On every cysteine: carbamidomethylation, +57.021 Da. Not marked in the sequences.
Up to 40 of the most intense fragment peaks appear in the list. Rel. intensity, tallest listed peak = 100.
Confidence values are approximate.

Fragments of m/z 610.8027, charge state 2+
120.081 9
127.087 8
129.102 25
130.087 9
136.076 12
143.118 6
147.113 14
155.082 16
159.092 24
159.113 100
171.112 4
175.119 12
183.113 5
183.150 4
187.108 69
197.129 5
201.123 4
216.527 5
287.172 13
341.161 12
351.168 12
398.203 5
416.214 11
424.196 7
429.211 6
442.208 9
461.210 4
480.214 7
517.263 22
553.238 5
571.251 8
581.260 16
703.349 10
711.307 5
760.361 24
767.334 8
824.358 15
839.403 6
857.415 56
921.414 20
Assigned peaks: internal PG-CO (127.087); y1-H2O (129.102); y1-NH3 (130.087); y1 (147.113); internal PG (155.082); imm W (159.092); a2 (159.113); b2 (187.108); y3-CH4SO (287.172); internal PGW (341.161); y3 (351.168); y4-CH4SO (416.214); y8-CH4SO^2+ (429.211); internal PGWT (442.208); y8^2+ (461.210); y4 (480.214); y5-CH4SO (517.263); internal PGWTE (571.251); y5 (581.260); y7-CH4SO (760.361); y6 (767.334); y7 (824.358); y8-CH4SO (857.415); y8 (921.414)
Leading candidate: SVIPGWTEGM(+15.99)K - 99%
Elemental formula: C54H85N13O17S
Monoisotopic mass: 1219.5907 Da
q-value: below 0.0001
Precursor neutral mass: 1219.591 Da

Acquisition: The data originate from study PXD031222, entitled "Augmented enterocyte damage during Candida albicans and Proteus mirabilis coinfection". Species in the dataset: Candida albicans and Proteus mirabilis HI4320. The sample: strain: HI4320; medium: KBM cell culture medium; treatment: none (unconditioned medium); time: 5 h. Enzymatic digestion was performed using trypsin. The mass spectrometer used for acquisition was Q Exactive HF.